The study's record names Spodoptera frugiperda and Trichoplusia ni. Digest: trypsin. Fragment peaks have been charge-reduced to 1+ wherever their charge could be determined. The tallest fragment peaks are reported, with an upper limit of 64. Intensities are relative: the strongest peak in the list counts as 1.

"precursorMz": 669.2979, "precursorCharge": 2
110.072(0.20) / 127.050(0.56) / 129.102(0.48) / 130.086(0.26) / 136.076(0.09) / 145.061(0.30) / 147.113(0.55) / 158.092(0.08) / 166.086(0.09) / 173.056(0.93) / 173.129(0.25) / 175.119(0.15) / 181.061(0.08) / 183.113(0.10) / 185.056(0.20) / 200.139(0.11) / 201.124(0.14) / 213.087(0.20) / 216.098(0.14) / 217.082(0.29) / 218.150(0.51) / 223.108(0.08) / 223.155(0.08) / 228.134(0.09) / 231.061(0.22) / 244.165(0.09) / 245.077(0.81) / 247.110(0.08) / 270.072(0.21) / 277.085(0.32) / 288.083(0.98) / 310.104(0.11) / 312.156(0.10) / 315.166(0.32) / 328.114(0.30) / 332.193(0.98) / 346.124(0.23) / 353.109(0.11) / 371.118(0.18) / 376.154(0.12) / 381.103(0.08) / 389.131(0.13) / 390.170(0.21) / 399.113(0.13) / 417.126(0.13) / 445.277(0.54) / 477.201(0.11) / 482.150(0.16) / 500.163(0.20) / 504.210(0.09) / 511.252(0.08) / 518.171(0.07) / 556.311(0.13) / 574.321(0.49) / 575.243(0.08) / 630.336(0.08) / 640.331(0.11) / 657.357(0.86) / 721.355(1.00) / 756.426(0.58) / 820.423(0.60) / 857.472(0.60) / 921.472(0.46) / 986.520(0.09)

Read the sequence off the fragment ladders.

The precursor, m/z 669.2979 with charge state 2+, has neutral mass 1336.581 Da.

Here is the y series, read from the C-terminus and starting from water plus a proton (19.018):
y1 147.113: +128.095 = K
y2 218.150: +71.037 = A
y3 332.193: +114.043 = N
y4 445.277: +113.084 = L/I
y5 574.321: +129.044 = E
y6 721.355: +147.034 = M(+15.99)
y7 820.423: +99.068 = V
y8 921.472: +101.049 = T
Intact peptide (MH+) less the final y ion: 416.12 = an unassigned stretch

b series, read from the N-terminus, beginning at a proton (1.007):
b2 173.056: +172.049 = a gap, perhaps D + G
b3 288.083: +115.027 = D
b4 417.126: +129.043 = E
b5 518.171: +101.045 = T

So far the sequence reads <gap 172.049>DETVM[Oxidation]ELNAK, with masses in place of the unread parts. Leu and Ile weigh the same, so both are written L.

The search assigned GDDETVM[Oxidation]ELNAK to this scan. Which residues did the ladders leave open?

GD accounts for the 172.049 gap (calc. 172.048).
Peptide mass: 1336.582 Da (calculated).

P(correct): 0.99
Explained peaks: 129.102: y1-H2O | 130.086: y1-NH3 | 145.061: a2 | 147.113: y1 | 173.056: b2 | 200.139: y2-H2O | 201.124: y2-NH3 | 217.082: int(DE-CO) | 218.150: y2 | 228.134: int(LN) | 231.061: int(DD) | 245.077: int(DE) | 247.110: int(VM[Oxidation]) | 270.072: b3-H2O | 277.085: int(M[Oxidation]E) | 288.083: b3 | 315.166: y3-NH3 | 328.114: int(DET-H2O) | 332.193: y3 | 346.124: int(DET) | 376.154: int(VM[Oxidation]E) | 389.131: a4 | 390.170: int(M[Oxidation]EL) | 399.113: b4-H2O | 417.126: b4 | 445.277: y4 | 477.201: int(ETVM[Oxidation]) | 500.163: b5-H2O | 504.210: int(M[Oxidation]ELN) | 518.171: b5 | 556.311: y5-H2O | 574.321: y5 | 657.357: y6-CH4SO | 721.355: y6 | 756.426: y7-CH4SO | 820.423: y7 | 857.472: y8-CH4SO | 921.472: y8 | 986.520: y9-CH4SO